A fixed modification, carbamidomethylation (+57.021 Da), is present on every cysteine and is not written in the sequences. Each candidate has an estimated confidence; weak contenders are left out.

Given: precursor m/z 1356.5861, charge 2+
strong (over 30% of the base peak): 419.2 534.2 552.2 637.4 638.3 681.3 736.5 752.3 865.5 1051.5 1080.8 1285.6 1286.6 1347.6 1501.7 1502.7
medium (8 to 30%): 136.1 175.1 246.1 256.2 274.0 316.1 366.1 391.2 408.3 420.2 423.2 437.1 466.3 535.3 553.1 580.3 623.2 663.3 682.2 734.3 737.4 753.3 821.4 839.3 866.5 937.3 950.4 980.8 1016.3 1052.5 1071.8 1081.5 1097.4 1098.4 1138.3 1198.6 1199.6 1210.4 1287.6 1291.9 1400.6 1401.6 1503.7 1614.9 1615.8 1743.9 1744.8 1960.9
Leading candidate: unassigned
Measured neutral mass: 2711.158 Da

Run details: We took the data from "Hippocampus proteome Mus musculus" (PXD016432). This one is from Mus musculus. The proteins underwent trypsin digestion. Instrument and fragmentation method: Orbitrap Fusion ETD, HCD. Fragment tolerance: 0.5 m/z.